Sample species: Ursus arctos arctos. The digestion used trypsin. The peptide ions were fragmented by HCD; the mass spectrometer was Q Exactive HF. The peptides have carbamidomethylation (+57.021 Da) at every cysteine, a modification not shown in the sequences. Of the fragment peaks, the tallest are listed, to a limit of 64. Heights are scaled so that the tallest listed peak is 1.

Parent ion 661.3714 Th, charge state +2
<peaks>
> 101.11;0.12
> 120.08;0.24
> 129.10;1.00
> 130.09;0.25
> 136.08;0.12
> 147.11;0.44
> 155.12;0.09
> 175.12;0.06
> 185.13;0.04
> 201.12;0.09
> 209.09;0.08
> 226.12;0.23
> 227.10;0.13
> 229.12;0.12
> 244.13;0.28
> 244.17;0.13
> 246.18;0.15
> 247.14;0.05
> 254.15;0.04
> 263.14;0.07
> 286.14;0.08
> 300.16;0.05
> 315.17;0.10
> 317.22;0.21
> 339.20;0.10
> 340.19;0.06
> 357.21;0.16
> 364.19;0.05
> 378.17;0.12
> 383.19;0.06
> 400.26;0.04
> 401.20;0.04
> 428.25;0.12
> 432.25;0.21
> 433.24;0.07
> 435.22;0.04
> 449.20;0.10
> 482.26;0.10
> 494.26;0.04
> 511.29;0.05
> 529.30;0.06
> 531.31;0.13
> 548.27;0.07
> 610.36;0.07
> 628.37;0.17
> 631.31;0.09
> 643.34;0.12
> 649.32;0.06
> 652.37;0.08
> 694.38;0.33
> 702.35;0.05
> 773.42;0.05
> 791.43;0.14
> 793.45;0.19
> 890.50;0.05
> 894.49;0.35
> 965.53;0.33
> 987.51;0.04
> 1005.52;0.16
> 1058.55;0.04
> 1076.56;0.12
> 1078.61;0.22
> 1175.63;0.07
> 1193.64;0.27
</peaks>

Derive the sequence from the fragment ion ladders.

Precursor (2+) at m/z 661.3714: neutral mass 1320.728 Da.

Here is the y series, read from the C-terminus and starting from water plus a proton (19.018):
y1 147.11: +128.09 = K
y2 246.18: +99.07 = V
y3 317.22: +71.04 = A
y4 432.25: +115.03 = D
y5 531.31: +99.06 = V
y6 694.38: +163.07 = Y
y7 793.45: +99.07 = V
y8 894.49: +101.04 = T
y9 965.53: +71.04 = A
y10 1078.61: +113.08 = L/I
y11 1193.64: +115.03 = D
The gap from the last y ion to the whole peptide (MH+) is 128.10, which corresponds to K

Reading the b ions from the N-terminus, with a proton (1.007) as the start:
b2 244.13: +243.12 = a gap that could be D + K, or R + S
b3 357.21: +113.08 = L/I
b4 428.25: +71.04 = A
b5 529.30: +101.05 = T
b6 628.37: +99.07 = V
b7 791.43: +163.06 = Y
b8 890.50: +99.07 = V
b9 1005.52: +115.02 = D
b10 1076.56: +71.04 = A
b11 1175.63: +99.07 = V
Delta mass, final b ion to full peptide (MH+ minus water): 128.09 = K

Peptide: KDLATVYVDAVK | calculated mass: 1320.729 Da. The steps do not tell L from I, so the letters chosen there are not shown by the ladders.

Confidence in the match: 99%
Explained peaks: 101.11 (a1) | 129.10 (y1-H2O) | 130.09 (y1-NH3) | 136.08 (imm. Y) | 147.11 (y1) | 185.13 (internal-LA) | 201.12 (internal-TV) | 226.12 (b2-H2O) | 227.10 (b2-NH3) | 229.12 (internal-DL) | 244.13 (b2) | 246.18 (y2) | 263.14 (internal-VY) | 286.14 (internal-VDA) | 300.16 (internal-DLA) | 317.22 (y3) | 339.20 (b3-H2O) | 340.19 (b3-NH3) | 357.21 (b3) | 364.19 (internal-TVY) | 378.17 (internal-YVD) | 400.26 (a4) | 401.20 (internal-DLAT) | 428.25 (b4) | 432.25 (y4) | 435.22 (internal-ATVY) | 449.20 (internal-YVDA) | 494.26 (b9-H2O²⁺) | 511.29 (b5-H2O) | 529.30 (b5) | 531.31 (y5) | 610.36 (b6-H2O) | 628.37 (b6) | 652.37 (p-H2O²⁺) | 694.38 (y6) | 773.42 (b7-H2O) | 791.43 (b7) | 793.45 (y7) | 890.50 (b8) | 894.49 (y8) | 965.53 (y9) | 987.51 (b9-H2O) | 1005.52 (b9) | 1058.55 (b10-H2O) | 1076.56 (b10) | 1078.61 (y10) | 1175.63 (b11) | 1193.64 (y11)